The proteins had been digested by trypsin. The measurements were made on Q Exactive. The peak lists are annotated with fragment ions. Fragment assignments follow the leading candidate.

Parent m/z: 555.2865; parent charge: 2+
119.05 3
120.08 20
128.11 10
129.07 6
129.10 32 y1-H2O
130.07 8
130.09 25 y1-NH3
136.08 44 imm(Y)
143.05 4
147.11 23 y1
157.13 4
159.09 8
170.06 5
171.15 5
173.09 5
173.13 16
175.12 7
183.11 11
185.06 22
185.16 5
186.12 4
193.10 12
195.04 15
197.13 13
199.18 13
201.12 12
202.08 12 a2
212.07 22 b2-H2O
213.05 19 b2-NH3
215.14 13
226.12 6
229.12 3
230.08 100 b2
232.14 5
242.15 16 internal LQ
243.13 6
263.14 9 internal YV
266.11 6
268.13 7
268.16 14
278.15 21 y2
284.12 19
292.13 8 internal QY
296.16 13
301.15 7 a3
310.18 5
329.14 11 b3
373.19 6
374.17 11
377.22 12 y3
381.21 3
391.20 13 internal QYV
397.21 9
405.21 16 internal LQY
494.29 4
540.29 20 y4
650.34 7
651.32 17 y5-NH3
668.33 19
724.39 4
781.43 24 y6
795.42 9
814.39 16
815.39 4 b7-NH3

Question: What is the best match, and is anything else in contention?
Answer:
- DNVLQYVMK, high, 99%

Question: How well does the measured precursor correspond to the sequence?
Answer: The m/z should be 555.2866 in theory, so the error is -0.2 ppm.

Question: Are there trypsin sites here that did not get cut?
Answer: No, none.